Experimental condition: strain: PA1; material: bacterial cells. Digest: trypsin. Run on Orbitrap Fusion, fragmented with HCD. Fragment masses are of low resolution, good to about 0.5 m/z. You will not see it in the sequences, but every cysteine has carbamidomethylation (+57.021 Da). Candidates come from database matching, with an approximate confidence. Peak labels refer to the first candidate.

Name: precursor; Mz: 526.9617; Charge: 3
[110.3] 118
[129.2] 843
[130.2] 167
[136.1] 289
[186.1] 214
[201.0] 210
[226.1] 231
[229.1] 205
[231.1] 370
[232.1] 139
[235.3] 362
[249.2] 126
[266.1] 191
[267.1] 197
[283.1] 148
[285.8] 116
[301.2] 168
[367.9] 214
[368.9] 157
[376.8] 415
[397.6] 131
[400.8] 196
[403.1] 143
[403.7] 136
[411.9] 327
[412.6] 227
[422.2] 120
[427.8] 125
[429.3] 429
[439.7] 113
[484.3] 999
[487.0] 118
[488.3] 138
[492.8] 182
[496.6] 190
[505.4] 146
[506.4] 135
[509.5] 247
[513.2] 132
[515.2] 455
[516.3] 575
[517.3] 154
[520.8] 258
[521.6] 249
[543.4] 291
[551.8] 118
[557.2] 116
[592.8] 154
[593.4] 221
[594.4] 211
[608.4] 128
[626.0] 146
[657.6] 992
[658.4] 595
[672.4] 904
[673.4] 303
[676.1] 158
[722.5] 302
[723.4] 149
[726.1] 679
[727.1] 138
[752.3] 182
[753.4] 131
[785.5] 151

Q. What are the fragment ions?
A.
y3+: 403.1
y4+: 516.3
y6+: 672.4
y7++: 400.8
y8++: 429.3
y9++: 487.0
y10++: 543.4
y12++: 657.6
y13++: 726.1
b2+: 266.1
b6+: 722.5
b2-NH3+: 249.2
imm H: 110.3
y4+ isotope: 517.3
y6+ isotope: 673.4
b6+ isotope: 723.4

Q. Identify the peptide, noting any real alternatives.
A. KHEVIDGKGVLNNR (confidence 99%)

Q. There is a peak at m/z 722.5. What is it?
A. m/z 722.5, ion b6+, the first 6 residues (KHEVID), charge 1+.

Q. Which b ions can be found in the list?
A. b2 and b6.

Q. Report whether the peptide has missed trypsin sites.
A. n = 2; after K1 and K8.

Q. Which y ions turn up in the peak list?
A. y3, y4, y6, y7, y8, y9, y10, y12 and y13.